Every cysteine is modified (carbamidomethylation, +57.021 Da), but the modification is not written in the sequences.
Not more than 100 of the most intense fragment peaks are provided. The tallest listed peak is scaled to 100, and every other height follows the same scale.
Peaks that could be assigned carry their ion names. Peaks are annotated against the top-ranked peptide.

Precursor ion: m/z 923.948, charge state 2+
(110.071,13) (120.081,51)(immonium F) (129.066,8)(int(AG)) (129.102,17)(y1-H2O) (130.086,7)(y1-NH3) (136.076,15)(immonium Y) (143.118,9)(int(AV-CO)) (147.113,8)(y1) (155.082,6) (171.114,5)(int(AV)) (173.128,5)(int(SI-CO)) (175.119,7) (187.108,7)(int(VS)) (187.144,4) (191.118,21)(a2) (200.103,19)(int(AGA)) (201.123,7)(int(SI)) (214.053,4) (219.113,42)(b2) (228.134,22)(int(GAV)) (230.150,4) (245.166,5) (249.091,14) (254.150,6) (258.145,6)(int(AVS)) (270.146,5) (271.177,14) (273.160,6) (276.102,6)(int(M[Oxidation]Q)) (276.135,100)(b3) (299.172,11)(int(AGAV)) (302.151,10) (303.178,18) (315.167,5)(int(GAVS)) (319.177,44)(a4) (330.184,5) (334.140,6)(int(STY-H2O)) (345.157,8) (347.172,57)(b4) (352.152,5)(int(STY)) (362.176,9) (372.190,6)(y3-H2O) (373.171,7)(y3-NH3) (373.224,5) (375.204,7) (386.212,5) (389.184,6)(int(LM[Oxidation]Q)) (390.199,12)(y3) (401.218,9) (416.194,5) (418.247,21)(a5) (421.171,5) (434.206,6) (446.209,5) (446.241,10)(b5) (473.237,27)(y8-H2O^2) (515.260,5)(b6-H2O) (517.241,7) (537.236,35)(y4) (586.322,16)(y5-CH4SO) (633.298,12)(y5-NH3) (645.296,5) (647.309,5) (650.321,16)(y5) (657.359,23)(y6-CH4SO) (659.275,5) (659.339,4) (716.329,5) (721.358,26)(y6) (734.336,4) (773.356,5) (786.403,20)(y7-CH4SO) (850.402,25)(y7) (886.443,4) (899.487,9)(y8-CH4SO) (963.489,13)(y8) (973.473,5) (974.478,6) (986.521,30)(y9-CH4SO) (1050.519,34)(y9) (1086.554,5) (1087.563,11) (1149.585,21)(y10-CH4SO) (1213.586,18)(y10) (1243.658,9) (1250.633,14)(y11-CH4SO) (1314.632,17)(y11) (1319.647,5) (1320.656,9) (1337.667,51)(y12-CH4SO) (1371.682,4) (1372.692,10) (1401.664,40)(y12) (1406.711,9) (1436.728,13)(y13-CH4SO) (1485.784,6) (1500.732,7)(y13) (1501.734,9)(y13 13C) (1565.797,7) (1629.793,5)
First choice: FAGAVSTYSIEALM[Oxidation]QDK
Probability: 0.99
PTMs: oxidation on M14
Formula: C81H127N19O28S
Intensity explained: 76%
Backbone bonds with an ion: 14 of 16
Precursor neutral mass: 1845.881 Da

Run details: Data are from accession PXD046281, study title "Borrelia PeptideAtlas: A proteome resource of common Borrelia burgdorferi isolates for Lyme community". This sample is of Borreliella burgdorferi origin. The sample: run type: fraction series; strain: B31-5A4; extract: total proteome, high pH reversed-phase fractionation; fraction: fraction 5.